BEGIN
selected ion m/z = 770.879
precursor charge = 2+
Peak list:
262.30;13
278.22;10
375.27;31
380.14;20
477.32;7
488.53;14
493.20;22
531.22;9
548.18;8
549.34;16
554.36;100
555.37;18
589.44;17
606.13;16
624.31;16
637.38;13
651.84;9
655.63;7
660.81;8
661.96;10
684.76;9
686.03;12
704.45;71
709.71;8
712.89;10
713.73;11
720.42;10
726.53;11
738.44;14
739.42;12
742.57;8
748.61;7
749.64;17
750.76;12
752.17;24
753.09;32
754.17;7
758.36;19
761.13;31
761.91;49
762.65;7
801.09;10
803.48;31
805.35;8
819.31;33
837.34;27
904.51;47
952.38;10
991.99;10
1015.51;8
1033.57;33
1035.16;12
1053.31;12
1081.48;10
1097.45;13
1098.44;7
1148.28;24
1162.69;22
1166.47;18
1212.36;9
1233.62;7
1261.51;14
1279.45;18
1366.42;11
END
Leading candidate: GYSAEETVDTILSR
Match confidence: 0.99
Modifications: none
Molecular formula: C65H105N17O26
Monoisotopic mass: 1539.7417 Da
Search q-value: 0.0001
Measured neutral mass: 1539.743 Da
Residues whose order the peaks leave open: S13-R14
Peak identities: 704.45 y6, 761.91 parent-H2O^2, 904.51 y8, 819.31 b8-H2O, 1033.57 y9, 803.48 y7, 375.27 y3, 837.34 b8, 1162.69 y10, 1166.47 b11, 589.44 y5, 738.44 b7, 637.38 b6, 262.30 y2, 1053.31 b10, 952.38 b9, 660.81 y12^2, 742.57 y13^2, 1233.62 y11, 762.65 parent-NH3^2

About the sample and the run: The study's record names Bathymodiolus thermophilus and Bathymodiolus azoricus. Conditions of this sample: material: gill tissue. The protease used was trypsin. Fragment tolerance: 0.5 m/z.